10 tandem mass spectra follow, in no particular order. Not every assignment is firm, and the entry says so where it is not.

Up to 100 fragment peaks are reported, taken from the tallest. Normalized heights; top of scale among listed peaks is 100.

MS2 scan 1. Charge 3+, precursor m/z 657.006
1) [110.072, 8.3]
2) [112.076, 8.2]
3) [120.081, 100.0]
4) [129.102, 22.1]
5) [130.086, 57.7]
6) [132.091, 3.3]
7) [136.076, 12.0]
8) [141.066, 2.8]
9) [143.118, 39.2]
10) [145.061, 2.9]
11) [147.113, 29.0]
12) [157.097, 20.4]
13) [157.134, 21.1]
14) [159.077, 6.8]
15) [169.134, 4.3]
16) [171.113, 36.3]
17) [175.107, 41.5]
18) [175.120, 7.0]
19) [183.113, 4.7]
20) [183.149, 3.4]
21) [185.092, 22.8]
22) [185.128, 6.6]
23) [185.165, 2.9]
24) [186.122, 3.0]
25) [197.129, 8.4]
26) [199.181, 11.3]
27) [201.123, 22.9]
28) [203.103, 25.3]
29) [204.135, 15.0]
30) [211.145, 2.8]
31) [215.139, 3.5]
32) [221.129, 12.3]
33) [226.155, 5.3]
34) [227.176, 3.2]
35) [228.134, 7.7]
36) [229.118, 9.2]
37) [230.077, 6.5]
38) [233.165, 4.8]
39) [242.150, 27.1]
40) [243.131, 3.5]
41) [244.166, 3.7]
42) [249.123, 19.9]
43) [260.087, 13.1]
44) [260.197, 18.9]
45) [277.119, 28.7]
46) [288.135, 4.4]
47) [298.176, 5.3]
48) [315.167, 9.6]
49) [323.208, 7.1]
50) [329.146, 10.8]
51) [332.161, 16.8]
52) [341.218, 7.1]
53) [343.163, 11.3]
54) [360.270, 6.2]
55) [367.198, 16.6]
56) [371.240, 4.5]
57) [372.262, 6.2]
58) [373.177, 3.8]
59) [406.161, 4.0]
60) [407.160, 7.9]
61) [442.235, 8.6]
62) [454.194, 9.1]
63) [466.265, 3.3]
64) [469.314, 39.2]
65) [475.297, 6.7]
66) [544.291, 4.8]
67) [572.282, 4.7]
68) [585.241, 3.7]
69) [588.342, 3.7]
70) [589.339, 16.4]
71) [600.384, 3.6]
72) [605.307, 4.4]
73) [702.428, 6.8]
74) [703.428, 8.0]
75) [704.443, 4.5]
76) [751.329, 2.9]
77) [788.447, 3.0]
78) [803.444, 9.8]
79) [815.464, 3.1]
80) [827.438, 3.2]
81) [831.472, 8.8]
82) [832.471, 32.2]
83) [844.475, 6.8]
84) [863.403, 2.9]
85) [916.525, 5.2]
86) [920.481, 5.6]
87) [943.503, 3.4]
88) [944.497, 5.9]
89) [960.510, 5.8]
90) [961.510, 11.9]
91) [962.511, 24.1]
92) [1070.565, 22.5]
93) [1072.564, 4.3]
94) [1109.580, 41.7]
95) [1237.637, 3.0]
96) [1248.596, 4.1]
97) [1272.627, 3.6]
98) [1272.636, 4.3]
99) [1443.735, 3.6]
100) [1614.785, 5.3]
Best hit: GIAIGNGLSDPEHQLVYGK picked at isotope +1, 80%
Observed mass: 1967.996 Da (M+1 peak)
Peak annotations: 110.07 imm. H, 129.10 y1-H2O, 130.09 y1-NH3, 136.08 imm. Y, 143.12 a2, 147.11 y1, 171.11 b2, 186.12 y2-H2O, 204.14 y2, 242.15 b3, 341.22 QLV internal, 367.20 y3, 466.27 y4, 605.31 PEHQL internal, 827.44 y7-NH3, 844.48 y7, 1070.57 y9, 1272.63 y11

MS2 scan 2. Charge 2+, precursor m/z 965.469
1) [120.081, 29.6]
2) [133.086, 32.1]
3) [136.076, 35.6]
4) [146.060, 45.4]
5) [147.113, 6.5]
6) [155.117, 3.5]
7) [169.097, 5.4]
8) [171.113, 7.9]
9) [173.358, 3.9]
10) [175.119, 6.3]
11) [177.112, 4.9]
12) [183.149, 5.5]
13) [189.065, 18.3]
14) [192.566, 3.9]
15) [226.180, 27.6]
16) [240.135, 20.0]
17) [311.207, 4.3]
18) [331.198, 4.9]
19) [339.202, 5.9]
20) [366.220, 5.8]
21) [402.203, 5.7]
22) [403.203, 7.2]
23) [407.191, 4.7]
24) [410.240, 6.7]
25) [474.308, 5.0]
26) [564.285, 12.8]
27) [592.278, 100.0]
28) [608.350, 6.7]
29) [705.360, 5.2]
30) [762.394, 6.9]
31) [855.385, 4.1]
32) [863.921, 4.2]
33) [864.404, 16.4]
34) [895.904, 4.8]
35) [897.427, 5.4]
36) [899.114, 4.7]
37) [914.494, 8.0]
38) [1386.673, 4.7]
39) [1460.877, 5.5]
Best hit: unassigned
Observed mass: 1928.923 Da

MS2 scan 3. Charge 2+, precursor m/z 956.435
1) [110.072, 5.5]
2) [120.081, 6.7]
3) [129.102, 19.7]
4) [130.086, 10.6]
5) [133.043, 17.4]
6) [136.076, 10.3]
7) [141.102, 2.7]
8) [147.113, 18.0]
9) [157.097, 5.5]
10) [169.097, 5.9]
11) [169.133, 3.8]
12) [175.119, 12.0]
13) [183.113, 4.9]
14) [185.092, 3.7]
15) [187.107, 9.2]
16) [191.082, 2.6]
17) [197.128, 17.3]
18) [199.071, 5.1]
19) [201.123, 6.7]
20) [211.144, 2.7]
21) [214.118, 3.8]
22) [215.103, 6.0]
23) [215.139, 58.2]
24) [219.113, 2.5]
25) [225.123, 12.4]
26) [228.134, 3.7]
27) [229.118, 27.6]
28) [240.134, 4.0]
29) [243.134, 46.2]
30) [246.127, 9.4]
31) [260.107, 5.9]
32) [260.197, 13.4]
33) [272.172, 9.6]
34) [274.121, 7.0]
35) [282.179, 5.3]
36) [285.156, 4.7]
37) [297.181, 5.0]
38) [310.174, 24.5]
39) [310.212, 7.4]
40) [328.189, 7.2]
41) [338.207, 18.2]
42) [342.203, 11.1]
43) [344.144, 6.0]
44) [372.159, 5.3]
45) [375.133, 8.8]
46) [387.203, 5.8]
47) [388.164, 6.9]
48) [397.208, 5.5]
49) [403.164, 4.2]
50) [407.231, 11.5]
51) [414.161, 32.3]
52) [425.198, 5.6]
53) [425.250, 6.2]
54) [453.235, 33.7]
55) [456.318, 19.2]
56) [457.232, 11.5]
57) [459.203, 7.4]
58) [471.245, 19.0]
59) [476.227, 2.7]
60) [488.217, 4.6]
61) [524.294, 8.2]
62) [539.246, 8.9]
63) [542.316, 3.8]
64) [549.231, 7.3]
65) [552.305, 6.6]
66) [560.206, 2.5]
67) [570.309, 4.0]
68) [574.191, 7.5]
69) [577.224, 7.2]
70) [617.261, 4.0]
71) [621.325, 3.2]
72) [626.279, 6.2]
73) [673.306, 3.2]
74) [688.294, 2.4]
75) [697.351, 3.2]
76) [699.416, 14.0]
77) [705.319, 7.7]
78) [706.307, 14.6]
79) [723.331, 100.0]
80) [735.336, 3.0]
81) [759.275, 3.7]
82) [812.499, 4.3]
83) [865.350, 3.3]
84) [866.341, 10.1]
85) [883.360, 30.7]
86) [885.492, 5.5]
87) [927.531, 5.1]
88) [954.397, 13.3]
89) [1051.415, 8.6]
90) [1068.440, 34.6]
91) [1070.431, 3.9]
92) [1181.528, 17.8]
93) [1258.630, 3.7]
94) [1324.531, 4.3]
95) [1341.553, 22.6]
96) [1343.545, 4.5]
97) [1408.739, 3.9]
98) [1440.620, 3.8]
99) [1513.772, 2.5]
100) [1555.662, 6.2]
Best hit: no confident match
Observed mass: 1910.855 Da

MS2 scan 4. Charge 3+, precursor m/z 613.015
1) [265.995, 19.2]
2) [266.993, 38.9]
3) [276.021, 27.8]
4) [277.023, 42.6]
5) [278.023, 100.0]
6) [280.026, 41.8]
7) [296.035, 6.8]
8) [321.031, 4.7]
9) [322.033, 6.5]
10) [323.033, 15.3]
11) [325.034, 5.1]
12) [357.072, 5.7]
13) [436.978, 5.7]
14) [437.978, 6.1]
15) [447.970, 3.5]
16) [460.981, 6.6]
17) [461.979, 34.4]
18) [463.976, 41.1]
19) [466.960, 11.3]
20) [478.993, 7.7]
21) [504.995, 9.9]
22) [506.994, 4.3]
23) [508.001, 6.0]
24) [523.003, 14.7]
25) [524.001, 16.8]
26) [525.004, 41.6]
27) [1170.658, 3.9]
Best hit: LVYKYLRM(ox)VHFPVR, 40%
Observed mass: 1836.023 Da
Peak annotations: 1170.66 y9

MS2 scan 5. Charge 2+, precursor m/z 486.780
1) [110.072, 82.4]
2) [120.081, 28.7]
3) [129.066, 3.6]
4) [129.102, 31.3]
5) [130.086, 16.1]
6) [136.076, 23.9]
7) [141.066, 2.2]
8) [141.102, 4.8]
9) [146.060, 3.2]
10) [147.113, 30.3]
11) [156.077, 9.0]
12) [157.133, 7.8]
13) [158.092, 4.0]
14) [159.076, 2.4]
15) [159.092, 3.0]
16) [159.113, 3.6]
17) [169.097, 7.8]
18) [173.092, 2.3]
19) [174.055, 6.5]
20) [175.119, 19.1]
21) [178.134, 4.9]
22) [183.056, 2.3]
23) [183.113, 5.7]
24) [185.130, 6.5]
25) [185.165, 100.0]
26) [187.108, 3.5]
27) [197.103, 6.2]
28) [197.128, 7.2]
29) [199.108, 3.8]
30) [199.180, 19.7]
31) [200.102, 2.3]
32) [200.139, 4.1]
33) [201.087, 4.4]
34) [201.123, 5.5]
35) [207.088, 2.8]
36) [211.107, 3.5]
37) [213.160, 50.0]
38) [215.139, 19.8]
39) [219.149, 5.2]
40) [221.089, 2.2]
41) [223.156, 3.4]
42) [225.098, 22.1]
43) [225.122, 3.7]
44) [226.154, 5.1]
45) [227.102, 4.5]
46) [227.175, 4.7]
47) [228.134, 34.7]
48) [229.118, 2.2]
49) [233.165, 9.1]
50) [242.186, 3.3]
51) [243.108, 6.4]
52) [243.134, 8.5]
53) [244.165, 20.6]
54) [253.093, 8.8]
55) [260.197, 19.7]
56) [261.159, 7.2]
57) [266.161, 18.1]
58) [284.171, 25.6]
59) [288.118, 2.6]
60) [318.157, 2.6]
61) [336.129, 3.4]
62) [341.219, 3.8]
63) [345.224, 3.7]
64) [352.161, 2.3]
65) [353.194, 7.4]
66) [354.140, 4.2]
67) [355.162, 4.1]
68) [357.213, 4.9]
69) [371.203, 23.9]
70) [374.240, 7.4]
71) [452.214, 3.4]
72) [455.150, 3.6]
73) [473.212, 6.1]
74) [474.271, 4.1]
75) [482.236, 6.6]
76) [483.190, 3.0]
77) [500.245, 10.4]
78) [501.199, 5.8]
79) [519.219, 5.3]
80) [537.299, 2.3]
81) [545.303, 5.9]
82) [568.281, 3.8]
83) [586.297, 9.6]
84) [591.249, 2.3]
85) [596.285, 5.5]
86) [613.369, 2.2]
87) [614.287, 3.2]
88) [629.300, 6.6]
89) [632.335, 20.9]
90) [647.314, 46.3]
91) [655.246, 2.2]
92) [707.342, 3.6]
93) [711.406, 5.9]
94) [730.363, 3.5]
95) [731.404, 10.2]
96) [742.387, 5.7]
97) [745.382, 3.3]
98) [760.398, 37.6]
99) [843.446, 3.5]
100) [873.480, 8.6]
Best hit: VLIFESHK, 99%
Bond coverage: 7 of 7; Observed mass: 971.545 Da
Peak annotations: 110.07 imm. H, 120.08 imm. F, 129.10 y1-H2O, 130.09 y1-NH3, 147.11 y1, 185.17 a2, 197.10 SH-CO internal, 199.18 LI-CO internal, 207.09 SH-H2O internal, 213.16 b2, 225.10 SH internal, 227.18 LI internal, 233.17 IF-CO internal, 261.16 IF internal, 266.16 y2-H2O, 284.17 y2, 336.13 ESH-H2O internal, 353.19 y3-H2O, 354.14 ESH internal, 371.20 y3, 482.24 y4-H2O, 500.25 y4, 629.30 y5-H2O, 647.31 y5, 742.39 y6-H2O, 760.40 y6, 873.48 y7

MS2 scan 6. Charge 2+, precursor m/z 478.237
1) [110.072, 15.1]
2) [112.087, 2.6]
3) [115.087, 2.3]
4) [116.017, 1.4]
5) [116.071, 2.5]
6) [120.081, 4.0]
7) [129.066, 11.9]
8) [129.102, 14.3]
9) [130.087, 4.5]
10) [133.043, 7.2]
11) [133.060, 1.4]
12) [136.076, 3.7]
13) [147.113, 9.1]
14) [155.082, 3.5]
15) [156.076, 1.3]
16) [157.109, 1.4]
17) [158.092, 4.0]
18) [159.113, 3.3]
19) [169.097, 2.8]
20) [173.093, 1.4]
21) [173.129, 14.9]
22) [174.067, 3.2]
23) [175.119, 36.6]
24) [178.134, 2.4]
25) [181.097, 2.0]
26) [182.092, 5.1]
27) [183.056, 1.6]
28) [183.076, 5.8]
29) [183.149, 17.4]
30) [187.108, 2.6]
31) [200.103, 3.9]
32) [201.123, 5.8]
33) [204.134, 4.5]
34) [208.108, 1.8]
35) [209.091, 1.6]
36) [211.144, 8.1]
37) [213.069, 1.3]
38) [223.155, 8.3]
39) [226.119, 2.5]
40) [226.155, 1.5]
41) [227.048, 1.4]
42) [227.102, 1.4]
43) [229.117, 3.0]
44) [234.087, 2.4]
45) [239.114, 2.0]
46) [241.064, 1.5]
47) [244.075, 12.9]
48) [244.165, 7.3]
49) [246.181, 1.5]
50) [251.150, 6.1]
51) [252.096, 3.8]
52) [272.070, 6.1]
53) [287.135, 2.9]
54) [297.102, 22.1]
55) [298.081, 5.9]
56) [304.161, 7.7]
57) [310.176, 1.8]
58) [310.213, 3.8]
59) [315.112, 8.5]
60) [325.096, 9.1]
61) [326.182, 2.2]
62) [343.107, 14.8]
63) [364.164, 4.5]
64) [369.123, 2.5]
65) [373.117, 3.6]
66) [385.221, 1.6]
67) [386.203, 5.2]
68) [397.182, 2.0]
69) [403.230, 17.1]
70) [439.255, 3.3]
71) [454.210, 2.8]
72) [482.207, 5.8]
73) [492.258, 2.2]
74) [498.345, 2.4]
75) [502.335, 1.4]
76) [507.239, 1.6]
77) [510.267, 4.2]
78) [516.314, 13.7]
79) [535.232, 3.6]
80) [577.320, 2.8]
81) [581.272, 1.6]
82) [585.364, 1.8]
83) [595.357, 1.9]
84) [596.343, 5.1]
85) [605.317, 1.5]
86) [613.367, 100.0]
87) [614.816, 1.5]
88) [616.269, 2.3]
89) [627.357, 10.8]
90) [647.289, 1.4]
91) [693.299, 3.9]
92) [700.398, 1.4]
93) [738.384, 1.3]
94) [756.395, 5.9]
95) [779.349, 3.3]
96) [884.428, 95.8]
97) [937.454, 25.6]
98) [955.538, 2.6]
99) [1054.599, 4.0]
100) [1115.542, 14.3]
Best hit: not identified
Observed mass: 954.459 Da

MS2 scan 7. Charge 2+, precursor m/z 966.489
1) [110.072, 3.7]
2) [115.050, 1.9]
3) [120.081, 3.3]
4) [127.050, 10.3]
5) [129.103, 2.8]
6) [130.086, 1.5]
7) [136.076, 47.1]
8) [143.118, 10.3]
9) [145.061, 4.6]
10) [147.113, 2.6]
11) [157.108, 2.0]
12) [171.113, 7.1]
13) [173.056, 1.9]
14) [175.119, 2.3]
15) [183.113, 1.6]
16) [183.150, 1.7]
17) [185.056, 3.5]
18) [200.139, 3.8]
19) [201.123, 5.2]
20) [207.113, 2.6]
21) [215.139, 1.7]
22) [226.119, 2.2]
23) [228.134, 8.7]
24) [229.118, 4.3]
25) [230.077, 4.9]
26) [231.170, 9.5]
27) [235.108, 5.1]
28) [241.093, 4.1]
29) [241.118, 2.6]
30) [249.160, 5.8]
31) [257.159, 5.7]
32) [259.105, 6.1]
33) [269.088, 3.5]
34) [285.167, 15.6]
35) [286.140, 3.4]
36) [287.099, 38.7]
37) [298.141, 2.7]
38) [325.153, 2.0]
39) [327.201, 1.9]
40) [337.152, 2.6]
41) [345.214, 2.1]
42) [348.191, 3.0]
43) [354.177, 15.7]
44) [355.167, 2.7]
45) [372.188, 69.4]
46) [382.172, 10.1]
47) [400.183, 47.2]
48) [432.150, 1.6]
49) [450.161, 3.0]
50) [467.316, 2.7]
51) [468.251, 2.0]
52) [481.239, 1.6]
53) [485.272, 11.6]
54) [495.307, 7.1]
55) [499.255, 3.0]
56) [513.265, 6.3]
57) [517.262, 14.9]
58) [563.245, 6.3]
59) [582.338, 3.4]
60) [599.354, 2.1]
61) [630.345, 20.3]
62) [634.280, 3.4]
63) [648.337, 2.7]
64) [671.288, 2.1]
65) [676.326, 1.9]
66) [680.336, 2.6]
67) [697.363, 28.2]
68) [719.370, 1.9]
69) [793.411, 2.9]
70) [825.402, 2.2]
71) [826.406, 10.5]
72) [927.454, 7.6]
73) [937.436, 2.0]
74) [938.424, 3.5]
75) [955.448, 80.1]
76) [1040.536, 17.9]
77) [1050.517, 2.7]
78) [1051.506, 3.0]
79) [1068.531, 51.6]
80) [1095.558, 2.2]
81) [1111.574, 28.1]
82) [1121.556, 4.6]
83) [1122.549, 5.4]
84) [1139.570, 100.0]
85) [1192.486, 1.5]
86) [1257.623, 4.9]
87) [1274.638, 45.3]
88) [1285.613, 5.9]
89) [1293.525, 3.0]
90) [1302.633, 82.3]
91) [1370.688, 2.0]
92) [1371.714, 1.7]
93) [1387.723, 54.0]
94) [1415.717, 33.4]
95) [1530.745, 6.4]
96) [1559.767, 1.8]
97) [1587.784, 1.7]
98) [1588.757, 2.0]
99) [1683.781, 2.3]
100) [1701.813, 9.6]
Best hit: none found
Observed mass: 1930.963 Da

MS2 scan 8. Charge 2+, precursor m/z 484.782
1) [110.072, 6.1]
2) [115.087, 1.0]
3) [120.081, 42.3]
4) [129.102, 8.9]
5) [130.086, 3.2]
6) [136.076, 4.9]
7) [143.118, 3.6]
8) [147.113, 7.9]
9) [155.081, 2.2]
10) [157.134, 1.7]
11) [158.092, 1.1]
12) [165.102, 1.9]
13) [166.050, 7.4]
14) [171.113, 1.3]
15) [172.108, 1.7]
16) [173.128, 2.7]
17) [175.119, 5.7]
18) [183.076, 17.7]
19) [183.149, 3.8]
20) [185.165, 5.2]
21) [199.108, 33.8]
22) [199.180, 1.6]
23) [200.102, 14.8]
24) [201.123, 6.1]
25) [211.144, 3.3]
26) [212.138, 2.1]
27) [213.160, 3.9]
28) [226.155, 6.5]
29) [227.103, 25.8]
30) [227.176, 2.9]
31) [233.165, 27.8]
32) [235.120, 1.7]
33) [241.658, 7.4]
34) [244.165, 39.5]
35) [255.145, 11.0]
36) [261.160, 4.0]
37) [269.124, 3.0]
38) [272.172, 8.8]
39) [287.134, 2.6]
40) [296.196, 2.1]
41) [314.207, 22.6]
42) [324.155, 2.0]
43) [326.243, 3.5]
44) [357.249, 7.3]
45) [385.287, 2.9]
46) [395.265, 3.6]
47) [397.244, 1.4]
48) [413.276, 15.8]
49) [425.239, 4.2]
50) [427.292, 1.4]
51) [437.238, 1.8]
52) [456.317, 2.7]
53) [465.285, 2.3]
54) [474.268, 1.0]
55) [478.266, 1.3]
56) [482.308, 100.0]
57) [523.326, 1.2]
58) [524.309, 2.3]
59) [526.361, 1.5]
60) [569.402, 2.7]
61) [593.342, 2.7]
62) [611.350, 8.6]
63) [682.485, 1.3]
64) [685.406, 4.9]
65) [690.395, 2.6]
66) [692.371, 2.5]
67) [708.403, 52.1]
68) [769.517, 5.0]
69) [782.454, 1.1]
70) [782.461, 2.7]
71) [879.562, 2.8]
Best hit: LFPEPLPR, 85%
Bond coverage: 5 of 7; Observed mass: 967.549 Da
Peak annotations: 120.08 imm. F, 158.09 y1-NH3, 175.12 y1, 183.15 PL-CO internal, 199.11 PE-CO internal, 211.14 PL internal, 227.10 PE internal, 233.17 a2, 241.66 y4 2+, 255.15 y2-NH3, 261.16 b2, 272.17 y2, 324.16 PEP internal, 437.24 PEPL internal, 465.29 y4-NH3, 482.31 y4, 593.34 y5-H2O, 611.35 y5, 690.40 y6-H2O, 708.40 y6

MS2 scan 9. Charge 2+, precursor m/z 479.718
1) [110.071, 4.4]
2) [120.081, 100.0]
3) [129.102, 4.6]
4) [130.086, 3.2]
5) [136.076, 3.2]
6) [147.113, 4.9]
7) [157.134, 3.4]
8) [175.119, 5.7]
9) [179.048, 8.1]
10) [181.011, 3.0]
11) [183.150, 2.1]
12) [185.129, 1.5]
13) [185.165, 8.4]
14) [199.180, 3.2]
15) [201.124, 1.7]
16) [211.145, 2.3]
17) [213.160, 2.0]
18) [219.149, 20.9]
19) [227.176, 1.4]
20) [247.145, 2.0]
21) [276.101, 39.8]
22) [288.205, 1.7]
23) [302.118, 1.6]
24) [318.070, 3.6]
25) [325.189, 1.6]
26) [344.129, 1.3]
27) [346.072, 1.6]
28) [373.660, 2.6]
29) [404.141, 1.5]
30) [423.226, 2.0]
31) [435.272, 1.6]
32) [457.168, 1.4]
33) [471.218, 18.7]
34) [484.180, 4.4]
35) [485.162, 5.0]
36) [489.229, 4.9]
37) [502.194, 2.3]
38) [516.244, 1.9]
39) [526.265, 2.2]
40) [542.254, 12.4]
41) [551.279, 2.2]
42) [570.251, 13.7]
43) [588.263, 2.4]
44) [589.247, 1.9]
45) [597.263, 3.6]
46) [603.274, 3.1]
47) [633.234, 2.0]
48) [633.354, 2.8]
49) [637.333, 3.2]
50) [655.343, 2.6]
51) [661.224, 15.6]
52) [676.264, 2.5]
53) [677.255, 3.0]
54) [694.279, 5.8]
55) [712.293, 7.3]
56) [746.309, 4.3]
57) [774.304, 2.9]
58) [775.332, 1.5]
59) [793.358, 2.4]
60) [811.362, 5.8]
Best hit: no reliable match
Observed mass: 957.421 Da

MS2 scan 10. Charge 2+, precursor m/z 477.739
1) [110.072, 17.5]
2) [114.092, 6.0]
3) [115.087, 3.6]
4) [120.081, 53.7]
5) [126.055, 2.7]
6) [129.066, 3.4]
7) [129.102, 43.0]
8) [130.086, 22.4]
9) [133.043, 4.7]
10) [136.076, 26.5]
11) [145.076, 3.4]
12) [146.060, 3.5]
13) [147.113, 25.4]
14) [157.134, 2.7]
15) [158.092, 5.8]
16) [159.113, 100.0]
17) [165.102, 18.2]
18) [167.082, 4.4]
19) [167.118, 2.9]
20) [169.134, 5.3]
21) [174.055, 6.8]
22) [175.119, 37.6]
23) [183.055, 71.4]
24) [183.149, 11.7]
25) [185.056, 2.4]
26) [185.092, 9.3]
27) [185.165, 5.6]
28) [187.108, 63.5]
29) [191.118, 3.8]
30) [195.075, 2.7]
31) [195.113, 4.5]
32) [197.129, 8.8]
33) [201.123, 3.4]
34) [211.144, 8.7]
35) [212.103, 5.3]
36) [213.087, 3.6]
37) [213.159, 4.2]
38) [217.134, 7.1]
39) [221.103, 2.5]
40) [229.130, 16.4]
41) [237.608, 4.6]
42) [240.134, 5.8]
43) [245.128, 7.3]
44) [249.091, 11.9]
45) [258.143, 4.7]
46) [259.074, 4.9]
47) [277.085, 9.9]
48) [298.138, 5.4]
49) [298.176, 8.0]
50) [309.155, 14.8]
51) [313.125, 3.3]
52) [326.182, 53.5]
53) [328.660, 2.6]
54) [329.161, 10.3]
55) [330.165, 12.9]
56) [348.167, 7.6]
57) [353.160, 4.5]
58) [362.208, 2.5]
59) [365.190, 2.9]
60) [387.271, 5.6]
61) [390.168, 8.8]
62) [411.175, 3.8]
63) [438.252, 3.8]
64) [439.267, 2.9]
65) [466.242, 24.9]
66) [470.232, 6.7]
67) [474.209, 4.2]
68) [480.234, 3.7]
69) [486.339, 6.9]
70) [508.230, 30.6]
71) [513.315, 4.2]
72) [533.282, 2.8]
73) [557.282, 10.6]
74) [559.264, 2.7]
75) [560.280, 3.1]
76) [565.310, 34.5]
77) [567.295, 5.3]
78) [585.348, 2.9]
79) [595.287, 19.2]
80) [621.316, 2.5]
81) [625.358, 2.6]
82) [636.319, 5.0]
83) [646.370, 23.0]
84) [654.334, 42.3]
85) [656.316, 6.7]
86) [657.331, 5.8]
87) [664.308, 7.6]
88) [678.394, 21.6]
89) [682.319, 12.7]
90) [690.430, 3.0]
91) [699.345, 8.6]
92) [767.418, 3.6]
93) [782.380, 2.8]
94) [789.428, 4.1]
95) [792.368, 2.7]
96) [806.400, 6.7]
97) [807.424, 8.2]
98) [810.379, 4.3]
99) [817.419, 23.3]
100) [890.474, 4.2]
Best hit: M(ox)EIFVSGR, 65%
Observed mass: 953.463 Da
Peak annotations: 120.08 imm. F, 158.09 y1-NH3, 175.12 y1, 213.09 b2-CH4SO, 249.09 a2, 259.07 b2-H2O, 277.09 b2, 390.17 b3, 565.31 y5, 678.39 y6, 789.43 y7-H2O

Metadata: Species in the dataset: Spodoptera frugiperda and Trichoplusia ni. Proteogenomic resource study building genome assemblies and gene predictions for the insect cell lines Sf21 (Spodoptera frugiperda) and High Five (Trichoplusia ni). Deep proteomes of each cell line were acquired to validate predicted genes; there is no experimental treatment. Digestion of the proteins employed trypsin. Peaks come from MaxQuant's processed lists, in which most multiply charged fragments are given as 1+.